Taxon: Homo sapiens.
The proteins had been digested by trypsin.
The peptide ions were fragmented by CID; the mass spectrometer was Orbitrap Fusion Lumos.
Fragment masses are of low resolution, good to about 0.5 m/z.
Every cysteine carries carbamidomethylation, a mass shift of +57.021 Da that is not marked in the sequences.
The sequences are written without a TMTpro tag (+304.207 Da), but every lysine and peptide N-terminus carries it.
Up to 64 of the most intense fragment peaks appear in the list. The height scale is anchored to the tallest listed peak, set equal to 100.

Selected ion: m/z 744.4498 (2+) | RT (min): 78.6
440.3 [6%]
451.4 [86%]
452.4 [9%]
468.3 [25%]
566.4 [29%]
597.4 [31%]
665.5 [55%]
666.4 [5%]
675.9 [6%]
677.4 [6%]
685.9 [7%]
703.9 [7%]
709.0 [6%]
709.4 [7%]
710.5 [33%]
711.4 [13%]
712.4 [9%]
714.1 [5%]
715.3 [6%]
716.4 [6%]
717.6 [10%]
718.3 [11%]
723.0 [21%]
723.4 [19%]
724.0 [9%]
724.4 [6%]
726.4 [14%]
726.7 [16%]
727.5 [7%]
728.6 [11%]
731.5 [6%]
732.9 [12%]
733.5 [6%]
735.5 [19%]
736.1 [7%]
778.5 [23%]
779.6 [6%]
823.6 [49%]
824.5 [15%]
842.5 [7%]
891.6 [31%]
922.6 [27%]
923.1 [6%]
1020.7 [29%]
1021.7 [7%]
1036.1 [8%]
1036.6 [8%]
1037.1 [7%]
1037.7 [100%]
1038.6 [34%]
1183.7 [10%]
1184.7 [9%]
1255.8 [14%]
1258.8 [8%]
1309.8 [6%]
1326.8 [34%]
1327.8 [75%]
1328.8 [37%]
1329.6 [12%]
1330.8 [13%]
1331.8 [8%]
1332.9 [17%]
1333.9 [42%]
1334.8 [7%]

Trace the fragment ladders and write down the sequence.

The 2+ precursor ion, m/z 744.4498, has neutral mass 1486.885 Da.

y series, C-terminal end first, starting from the mass of water plus a proton (19.018):
y1 451.4: +432.4 = K(+304.21)
y2 566.4: +115.0 = D
y3 665.5: +99.1 = V
y4 778.5: +113.0 = L/I
y5 891.6: +113.1 = L/I
y6 1020.7: +129.1 = E
What remains between the final y ion and the whole peptide (MH+)? 467.2 = Y with the terminal +304.21

Series: b; read from: N-terminus; start: a proton (1.007):
b1 468.3: +467.3 = Y with the terminal +304.21
b2 597.4: +129.1 = E
b3 710.5: +113.1 = L/I
b4 823.6: +113.1 = L/I
b5 922.6: +99.0 = V
b6 1037.7: +115.1 = D
The gap from the last b ion to the whole peptide (MH+, less water) is 432.2, which corresponds to K(+304.21)

The match is the peptide YELIVDK. Its calculated mass is 1486.889 Da. The mass differences alone cannot distinguish L from I.

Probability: 0.99
Marked peaks: 440.3 is a1+; 451.4 is y1+; 452.4 is y1+ isotope; 468.3 is b1+; 566.4 is y2+; 597.4 is b2+; 665.5 is y3+; 666.4 is y3+ isotope; 710.5 is b3+; 711.4 is b3+ isotope; 735.5 is precursor-H2O++; 778.5 is y4+; 779.6 is y4+ isotope; 823.6 is b4+; 824.5 is b4+ isotope; 891.6 is y5+; 922.6 is b5+; 1020.7 is y6+; 1021.7 is y6+ isotope; 1037.7 is b6+; 1038.6 is b6+ isotope